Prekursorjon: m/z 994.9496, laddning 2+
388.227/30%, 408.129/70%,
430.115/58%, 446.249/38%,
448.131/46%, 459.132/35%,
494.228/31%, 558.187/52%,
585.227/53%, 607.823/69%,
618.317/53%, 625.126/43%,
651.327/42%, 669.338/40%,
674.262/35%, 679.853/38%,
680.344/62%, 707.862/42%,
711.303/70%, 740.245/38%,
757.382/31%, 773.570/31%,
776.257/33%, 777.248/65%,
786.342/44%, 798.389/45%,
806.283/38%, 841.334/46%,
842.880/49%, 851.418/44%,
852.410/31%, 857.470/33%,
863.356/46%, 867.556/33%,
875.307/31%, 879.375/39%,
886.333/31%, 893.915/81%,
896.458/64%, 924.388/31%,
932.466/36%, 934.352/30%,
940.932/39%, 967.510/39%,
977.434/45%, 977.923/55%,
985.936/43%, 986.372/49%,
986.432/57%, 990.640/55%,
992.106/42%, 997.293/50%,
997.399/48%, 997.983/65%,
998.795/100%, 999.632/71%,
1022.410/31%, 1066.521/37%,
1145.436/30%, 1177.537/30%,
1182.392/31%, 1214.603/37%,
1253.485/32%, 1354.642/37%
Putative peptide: SDDEQGGSVFAVQSHGVNR, probability 50%
Measured neutral mass: 1987.885 Da
Peak annotations: [(388.227, "y3"), (651.327, "y6-H2O"), (669.338, "y6"), (707.862, "y14 2+"), (776.257, "b8"), (893.915, "y17 2+"), (896.458, "y8"), (967.510, "y9"), (985.936, "precursor-H2O 2+"), (986.432, "precursor-NH3 2+"), (1022.410, "b10")]

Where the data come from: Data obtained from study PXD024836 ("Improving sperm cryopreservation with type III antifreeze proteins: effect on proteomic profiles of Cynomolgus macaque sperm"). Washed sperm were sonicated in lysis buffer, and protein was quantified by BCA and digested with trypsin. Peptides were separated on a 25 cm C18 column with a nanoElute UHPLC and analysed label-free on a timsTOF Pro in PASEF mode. The sample: organism: Macaca fascicularis; material: sperm. Digestion protease: trypsin. The experiment used timsTOF Pro as its mass spectrometer.